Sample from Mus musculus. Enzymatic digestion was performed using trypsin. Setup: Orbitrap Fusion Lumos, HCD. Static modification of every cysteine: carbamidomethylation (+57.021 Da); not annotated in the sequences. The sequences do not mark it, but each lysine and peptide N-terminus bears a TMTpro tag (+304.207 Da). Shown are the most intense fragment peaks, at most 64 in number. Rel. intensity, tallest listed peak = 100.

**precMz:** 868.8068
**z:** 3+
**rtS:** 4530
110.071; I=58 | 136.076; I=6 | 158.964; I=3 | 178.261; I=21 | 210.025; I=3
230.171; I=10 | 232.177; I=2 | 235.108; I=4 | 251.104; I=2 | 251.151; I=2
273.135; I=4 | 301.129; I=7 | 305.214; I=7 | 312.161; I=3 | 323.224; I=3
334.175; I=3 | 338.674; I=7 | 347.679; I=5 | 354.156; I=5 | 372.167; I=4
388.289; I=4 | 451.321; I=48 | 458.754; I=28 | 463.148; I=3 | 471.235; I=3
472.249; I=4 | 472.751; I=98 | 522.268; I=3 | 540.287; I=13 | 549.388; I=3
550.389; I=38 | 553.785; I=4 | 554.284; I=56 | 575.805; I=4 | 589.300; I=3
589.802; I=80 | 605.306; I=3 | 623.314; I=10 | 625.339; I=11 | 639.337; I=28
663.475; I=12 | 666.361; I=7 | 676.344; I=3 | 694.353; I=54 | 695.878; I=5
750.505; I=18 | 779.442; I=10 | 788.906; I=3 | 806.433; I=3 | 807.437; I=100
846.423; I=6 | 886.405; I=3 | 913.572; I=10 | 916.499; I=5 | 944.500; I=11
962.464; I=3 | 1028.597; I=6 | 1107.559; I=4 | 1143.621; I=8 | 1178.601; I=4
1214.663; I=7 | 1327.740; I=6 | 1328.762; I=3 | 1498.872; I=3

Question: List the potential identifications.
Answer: GCTALHYAVLADDYSIVK, 99%

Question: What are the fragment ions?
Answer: imm. H 110.071, imm. Y 136.076, internal-YA 235.108, internal-YS 251.104, internal-LH 251.151, internal-HY-CO 273.135, internal-HY 301.129, whole tag 305.214, internal-YAV 334.175, internal-HYA 372.167, y1 451.321, internal-HYAV 471.235, b6 2+ 472.751, b2 522.268, y2 550.389, b7 2+ 554.284, b8 2+ 589.802, b3-H2O 605.306, b3 623.314, b9 2+ 639.337, y3 663.475, a4 666.361, b4-H2O 676.344, b4 694.353, b10 2+ 695.878, y4 750.505, a5 779.442, b12 2+ 788.906, b5 807.437, b13 2+ 846.423, y5 913.572, a6 916.499, b6 944.500, b15-H2O 2+ 962.464, y6 1028.597, b7 1107.559, y7 1143.621, b8 1178.601, y8 1214.663, y9 1327.740

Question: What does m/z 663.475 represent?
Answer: What appears at m/z 663.475 is y3, namely the last 3 residues (IVK), charge 1+.

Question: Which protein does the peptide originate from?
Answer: Mitochondrial disaggregase (Clpb, Q60649), residues 236 to 253.

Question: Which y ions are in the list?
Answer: y1, y2, y3, y4, y5, y6, y7, y8 and y9.